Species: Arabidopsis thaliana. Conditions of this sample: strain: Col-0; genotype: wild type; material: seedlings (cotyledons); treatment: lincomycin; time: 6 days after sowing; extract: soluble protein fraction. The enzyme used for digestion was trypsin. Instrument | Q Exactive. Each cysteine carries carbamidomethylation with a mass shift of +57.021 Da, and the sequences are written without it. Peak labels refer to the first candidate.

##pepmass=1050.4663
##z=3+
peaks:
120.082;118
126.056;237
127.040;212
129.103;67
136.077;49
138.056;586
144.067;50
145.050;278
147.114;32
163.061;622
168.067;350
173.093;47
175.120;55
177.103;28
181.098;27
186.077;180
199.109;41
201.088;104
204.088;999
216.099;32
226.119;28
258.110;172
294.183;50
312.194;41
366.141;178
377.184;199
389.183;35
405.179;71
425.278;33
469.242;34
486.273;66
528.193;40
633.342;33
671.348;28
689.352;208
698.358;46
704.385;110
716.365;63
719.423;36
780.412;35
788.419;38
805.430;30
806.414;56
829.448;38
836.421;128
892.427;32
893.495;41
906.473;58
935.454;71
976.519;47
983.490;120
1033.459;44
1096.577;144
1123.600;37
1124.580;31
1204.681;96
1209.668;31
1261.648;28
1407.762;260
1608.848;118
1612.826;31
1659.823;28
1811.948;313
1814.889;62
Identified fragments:
147.114	y1 +K
486.273	y5
633.342	y6 +F
780.412	y7 +F
893.495	y8 +L
1204.681	y11 +PTI
201.088	b2 +AE
258.110	b3 +G
405.179	b4 +F
716.365	b7 +PTI
829.448	b8 +L
976.519	b9 +F
1123.600	b10 +F
129.103	y1-H2O
469.242	y5-NH3
698.358	b7-H2O
173.093	a2
377.184	a4
138.056	ox HexNAc fragment
144.067	ox HexNAc fragment
168.067	ox HexNAc-2H2O
186.077	ox HexNAc-H2O
204.088	ox HexNAc
366.141	ox HexHexNAc
528.193	ox Hex2HexNAc
906.473	Y1^2+
1608.848	Y0
1811.948	Y1
181.098	internal PT-H2O
199.109	internal PT
226.119	internal PAG
294.183	internal PTI-H2O
312.194	internal PTI
425.278	internal PTIL
719.423	internal PTILFF
120.082	immonium F
Shortlist:
1. AEGFPTILFFPAGN[Glycan:HexNAc2Hex7]K (90%)
Modifications: an N-glycan of composition HexNAc2Hex7 on N14 | Formula: C136H209N19O65 | Calculated monoisotopic mass: 3148.3633 Da | Mass error: +4.4 ppm | Share of listed intensity explained: 60% | Bonds covered: 8 of 14 | Measured neutral mass: 3148.377 Da